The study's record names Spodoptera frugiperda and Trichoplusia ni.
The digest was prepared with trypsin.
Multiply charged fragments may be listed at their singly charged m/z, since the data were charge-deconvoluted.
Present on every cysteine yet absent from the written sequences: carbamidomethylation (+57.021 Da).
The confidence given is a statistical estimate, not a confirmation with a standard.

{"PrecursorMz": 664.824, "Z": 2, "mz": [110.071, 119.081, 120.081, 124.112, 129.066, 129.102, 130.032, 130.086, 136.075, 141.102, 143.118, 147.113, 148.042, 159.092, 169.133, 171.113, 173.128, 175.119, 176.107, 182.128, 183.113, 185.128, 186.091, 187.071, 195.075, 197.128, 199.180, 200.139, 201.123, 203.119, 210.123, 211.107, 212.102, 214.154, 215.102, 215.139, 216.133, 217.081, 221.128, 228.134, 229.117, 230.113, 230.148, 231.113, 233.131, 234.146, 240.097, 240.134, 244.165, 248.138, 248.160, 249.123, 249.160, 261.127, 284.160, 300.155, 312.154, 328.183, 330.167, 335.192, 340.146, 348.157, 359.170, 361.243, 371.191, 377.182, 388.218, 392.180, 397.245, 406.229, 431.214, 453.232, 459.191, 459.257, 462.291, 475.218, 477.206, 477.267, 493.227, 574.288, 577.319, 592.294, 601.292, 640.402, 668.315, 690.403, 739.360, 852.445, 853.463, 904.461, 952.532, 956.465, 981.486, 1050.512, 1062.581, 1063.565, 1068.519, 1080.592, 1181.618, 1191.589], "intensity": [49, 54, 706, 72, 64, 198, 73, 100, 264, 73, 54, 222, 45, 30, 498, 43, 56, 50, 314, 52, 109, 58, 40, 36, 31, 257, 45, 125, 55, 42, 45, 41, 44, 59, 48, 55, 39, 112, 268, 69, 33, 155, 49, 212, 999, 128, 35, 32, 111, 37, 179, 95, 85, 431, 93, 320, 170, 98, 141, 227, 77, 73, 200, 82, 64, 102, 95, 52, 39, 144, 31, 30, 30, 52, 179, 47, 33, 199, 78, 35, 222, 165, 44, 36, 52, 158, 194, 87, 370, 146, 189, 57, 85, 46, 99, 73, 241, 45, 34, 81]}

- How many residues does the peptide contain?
  Its length is 12 residues.

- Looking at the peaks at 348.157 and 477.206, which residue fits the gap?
  The spacing comes out at 129.049. That corresponds to glutamate (E), residue mass 129.043.

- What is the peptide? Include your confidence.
  M(ox)LSELFDAATSK, 0.99

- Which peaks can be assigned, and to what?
  233.131 = a(2); 120.081 = F immonium; 261.127 = b(2); 197.128 = b(2)-CH4SO; 1068.519 = y(10); 335.192 = y(3); 147.113 = y(1); 477.267 = y(5); 129.102 = y(1)-H2O; 739.360 = y(7); 312.154 = internal LSE-H2O; 592.294 = y(6); 406.229 = y(4); 330.167 = internal LSE; 234.146 = y(2); 130.086 = y(1)-NH3; 388.218 = y(4)-H2O; 284.160 = b(3)-CH4SO; 852.445 = y(8); 981.486 = y(9); 348.157 = b(3); 459.257 = y(5)-H2O; 1050.512 = y(10)-H2O; 216.133 = y(2)-H2O; 574.288 = y(6)-H2O; 477.206 = b(4); 459.191 = b(4)-H2O